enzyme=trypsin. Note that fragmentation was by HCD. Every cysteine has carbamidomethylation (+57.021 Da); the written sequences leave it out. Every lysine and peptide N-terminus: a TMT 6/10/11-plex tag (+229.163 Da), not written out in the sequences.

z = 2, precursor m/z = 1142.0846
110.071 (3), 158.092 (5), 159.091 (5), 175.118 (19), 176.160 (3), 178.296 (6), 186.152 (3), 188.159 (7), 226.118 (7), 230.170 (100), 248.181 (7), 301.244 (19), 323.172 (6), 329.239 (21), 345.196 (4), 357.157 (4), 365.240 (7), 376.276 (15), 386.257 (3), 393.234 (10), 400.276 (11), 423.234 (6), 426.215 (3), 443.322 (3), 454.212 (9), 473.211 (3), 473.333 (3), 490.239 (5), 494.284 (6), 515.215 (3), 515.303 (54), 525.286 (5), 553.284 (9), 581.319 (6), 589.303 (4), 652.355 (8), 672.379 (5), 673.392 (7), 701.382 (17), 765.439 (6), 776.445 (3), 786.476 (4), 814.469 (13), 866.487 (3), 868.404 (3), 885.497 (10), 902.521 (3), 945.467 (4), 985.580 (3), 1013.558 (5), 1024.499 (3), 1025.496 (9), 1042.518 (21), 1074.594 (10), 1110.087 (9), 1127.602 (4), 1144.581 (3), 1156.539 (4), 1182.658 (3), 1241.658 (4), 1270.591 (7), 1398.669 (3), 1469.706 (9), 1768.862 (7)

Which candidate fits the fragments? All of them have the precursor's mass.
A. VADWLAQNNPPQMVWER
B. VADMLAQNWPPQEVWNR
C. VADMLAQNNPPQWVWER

A, sequence VADWLAQNNPPQMVWER. The matched b and y ions number 19 for A, 5 for B and 7 for C.

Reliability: 99%
Assigned peaks:
- y1 +R, 175.118
- y3 +WE, 490.239
- y4 +V, 589.303
- y7 +PQM, 945.467
- y8 +P, 1042.518
- y9 +N, 1156.539
- y10 +N, 1270.591
- y11 +Q, 1398.669
- y12 +A, 1469.706
- y14 +WL, 1768.862
- b1 +V, 329.239
- b2 +A, 400.276
- b3 +D, 515.303
- b4 +W, 701.382
- b5 +L, 814.469
- b6 +A, 885.497
- b7 +Q, 1013.558
- b8 +N, 1127.602
- b9 +N, 1241.658
- y1-NH3, 158.092
- y3-NH3, 473.211
- y8-H2O, 1024.499
- y8-NH3, 1025.496
- a1, 301.244
- a4, 673.392
- a5, 786.476
- internal PQ, 226.118
- internal PPQ, 323.172
- internal PQM, 357.157
- internal PPQM, 454.212
- internal PPQMV, 553.284
- imm. W, 159.091
- tag ion, 230.170